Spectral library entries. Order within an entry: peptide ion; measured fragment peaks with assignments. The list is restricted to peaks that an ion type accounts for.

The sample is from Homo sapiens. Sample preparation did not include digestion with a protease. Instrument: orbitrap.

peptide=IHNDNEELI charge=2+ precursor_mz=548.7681
84.044 98 Imm-E-H2O
86.097 999 Imm-L/I
102.055 182 Imm-E
110.072 128 Imm-H
132.102 193 y1
245.186 76 y2
251.150 75 b2
365.194 11 b3
480.218 18 b4
594.264 47 b5
706.274 19 b6-NH3
723.305 158 b6
824.354 18 a7
834.341 13 b7-H2O
835.323 62 b7-NH3
852.347 293 b7
966.424 16 y8-NH3
Confidence: 99%

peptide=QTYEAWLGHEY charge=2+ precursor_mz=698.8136
101.072 65 a1
102.056 154 Imm-E
110.072 405 Imm-H
136.076 999 Imm-Y
182.083 56 y1
195.088 209 int. GH
213.088 77 b2-NH3
230.113 64 b2
293.114 367 y2-H2O
308.171 66 int. LGH
324.132 99 int. GHE
376.152 73 b3-NH3
437.213 104 int. LGHE
448.182 282 y3
504.210 52 b4-H2O
505.201 691 y4
575.248 120 b5-H2O
576.227 65 b5-NH3
618.289 221 y5
804.361 212 y6
875.406 301 y7
931.440 114 b8-H2O
1167.506 96 y9
Confidence: 99%

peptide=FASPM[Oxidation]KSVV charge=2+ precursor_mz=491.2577
70.066 220 Imm-P
72.082 718 Imm-V
84.081 412 Imm-K-NH3
118.086 263 y1
120.081 999 Imm-F
157.097 31 int. SP-CO
159.077 54 int. AS
159.112 57 int. SV-CO
185.092 67 int. SP
187.108 214 int. SV
191.118 577 a2
219.113 522 b2
245.095 97 int. PM[Oxidation]
276.137 57 int. M[Oxidation]K
306.144 64 b3
338.687 43 y6^2
373.192 125 y7-H2O^2
374.185 29 b7-H2O^2
432.281 80 y4
460.220 99 int. SPM[Oxidation]K
550.232 28 b5
559.291 46 int. PM[Oxidation]KSV
612.371 41 y6-CH4SO
676.373 198 y6
699.404 31 y7-CH4SO
747.349 31 b7-H2O
763.397 92 y7
Confidence: 95%